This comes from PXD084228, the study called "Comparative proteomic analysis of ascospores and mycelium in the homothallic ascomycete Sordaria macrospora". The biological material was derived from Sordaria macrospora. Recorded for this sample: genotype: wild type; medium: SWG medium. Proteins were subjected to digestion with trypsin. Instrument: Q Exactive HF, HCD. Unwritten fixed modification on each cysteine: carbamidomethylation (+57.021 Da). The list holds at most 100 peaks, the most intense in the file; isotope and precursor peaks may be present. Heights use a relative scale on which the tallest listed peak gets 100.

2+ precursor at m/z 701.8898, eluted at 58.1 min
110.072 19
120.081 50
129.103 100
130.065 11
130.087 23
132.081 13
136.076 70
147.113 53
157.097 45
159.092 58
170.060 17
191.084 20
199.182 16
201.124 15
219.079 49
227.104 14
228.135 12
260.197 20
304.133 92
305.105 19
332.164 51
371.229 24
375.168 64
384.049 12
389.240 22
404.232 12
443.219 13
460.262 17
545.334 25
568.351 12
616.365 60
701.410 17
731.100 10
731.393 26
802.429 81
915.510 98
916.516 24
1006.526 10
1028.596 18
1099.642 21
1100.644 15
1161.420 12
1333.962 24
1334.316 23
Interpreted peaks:
ion	m/z
y1	147.113
y2	260.197
y3	389.240
y5	545.334
y6	616.365
y7	731.393
y8	802.429
y9	915.510
y10	1028.596
y11	1099.642
b2	157.097
b3	304.133
b4	375.168
y1-NH3	130.087
y3-H2O	371.229
a2	129.103
internal M(+15.99)A-CO	191.084
internal M(+15.99)A	219.079
internal AGV	228.135
internal M(+15.99)AL	332.164
y9 isotope	916.516
y11 isotope	1100.644
Putative peptide: GVM(+15.99)ALLADAGVELK (almost certain, 99%)
Error: +8.0 ppm | Cleavages seen: 11 of 13 | Protein match: C-1-tetrahydrofolate synthase, cytoplasmic (SMACR_06300, A0A8S9A023) | Protein positions: 356-369 | Protein's organism: Sordaria macrospora | Residues whose order the peaks leave open: G1-V2, G10-V11